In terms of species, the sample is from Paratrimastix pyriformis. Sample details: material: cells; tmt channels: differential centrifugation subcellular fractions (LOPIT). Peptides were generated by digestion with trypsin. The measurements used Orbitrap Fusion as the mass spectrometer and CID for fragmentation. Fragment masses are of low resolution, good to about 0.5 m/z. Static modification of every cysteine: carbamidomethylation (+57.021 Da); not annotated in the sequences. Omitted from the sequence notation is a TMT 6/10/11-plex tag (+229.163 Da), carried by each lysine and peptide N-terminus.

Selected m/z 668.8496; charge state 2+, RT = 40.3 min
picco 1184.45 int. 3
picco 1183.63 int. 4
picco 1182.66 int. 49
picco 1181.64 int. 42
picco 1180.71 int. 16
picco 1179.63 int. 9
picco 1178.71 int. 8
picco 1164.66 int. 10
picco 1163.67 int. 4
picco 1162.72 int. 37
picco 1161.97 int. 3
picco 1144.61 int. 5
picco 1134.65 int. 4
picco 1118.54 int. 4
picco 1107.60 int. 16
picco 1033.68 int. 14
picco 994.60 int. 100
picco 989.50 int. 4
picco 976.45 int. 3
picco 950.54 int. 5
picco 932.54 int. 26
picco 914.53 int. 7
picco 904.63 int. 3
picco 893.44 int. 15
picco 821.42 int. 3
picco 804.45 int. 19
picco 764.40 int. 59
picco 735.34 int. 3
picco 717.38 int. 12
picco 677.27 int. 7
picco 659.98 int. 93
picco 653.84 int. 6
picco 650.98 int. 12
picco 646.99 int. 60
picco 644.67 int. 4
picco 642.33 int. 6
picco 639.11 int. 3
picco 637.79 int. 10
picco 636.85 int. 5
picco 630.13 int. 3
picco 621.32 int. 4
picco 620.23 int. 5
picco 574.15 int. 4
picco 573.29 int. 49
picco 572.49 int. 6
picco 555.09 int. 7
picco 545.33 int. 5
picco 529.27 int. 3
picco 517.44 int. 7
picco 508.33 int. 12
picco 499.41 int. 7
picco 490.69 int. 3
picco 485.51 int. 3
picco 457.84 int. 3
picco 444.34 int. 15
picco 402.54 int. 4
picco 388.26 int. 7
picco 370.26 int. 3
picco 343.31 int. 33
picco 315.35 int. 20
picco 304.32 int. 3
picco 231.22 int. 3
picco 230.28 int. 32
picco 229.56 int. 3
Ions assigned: {"304.32": "y2", "315.35": "a1", "343.31": "b1", "388.26": "y3-NH3", "444.34": "b2", "545.33": "a3", "573.29": "b3", "574.15": "b3 iso1", "642.33": "b4-H2O", "659.98": "precursor-H2O(2+)", "677.27": "y6", "717.38": "b5", "764.40": "y7", "804.45": "b6", "893.44": "y8", "914.53": "b7-H2O", "932.54": "b7", "976.45": "y9-H2O", "994.60": "y9", "1033.68": "b8", "1134.65": "a9", "1144.61": "b9-H2O", "1162.72": "b9", "1163.67": "b9 iso1"}
Sequences that fit:
1) ITESGSQTER | 0.99
PTMs: only the fixed ones; Error: +1.0 ppm; Matched intensity: 59%; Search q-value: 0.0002